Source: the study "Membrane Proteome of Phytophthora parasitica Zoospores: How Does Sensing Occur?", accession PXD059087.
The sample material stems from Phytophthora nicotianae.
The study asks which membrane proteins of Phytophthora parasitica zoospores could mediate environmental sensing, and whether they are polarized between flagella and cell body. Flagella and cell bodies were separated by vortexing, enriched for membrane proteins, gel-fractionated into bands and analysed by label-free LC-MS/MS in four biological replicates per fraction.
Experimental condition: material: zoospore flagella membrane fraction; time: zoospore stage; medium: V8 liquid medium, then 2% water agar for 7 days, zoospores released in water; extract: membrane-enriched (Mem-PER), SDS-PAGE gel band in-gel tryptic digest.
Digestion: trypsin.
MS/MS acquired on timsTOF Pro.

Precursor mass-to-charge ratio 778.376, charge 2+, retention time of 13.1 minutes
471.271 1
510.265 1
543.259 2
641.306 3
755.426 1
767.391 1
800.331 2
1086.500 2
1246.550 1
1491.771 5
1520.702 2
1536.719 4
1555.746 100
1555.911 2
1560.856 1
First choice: NLDKSEVEM[+15.9949]GYVR (low, 60%); else anything else (low, 40%)
Neutral mass: 1554.737 Da
Peak assignments: 543.259: y9++, 641.306: y5, 1555.746: precursor